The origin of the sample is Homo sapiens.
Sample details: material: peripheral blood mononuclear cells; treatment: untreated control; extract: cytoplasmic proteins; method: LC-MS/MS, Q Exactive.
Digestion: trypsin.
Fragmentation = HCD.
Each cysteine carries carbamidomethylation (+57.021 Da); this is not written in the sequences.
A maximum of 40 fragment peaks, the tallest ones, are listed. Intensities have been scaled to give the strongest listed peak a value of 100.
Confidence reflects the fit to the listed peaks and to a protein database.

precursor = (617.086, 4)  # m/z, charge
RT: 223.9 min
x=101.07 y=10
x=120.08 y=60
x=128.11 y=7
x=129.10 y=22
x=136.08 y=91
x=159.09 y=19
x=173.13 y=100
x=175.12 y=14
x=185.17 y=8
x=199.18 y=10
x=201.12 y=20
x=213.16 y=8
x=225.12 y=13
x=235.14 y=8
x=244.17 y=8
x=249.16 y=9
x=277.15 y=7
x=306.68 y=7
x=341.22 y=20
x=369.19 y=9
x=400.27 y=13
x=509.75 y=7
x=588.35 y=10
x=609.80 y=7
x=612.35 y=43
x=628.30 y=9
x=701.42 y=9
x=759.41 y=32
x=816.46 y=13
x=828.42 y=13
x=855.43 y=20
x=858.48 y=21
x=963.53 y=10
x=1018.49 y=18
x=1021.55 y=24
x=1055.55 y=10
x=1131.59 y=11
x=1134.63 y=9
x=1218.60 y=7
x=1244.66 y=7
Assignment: SLADRLGDLNYLIYVFPDRPK
How sure: 99%
Runners-up: -
Molecular formula: C114H177N29O32; Explained intensity: 68%; Protein: Signal transducer and activator of transcription 5B (STAT5B, P51692); Location: 655-675; Measured neutral mass: 2464.315 Da; Residues the ladder does not order: S1-L2, A3-D8, L9-N10, P17-D18, P20-K21
Peak assignments: 244.17 = y2, 400.27 = y3, 612.35 = y5, 306.68 = y5++, 759.41 = y6, 858.48 = y7, 1021.55 = y8, 1134.63 = y9, 201.12 = b2, 828.42 = b8, 1055.55 = b10, 609.80 = b11++, 129.10 = y1-H2O, 173.13 = a2, 249.16 = int. YL-CO, 277.15 = int. YL, 369.19 = int. PDR, 120.08 = imm. F, 136.08 = imm. Y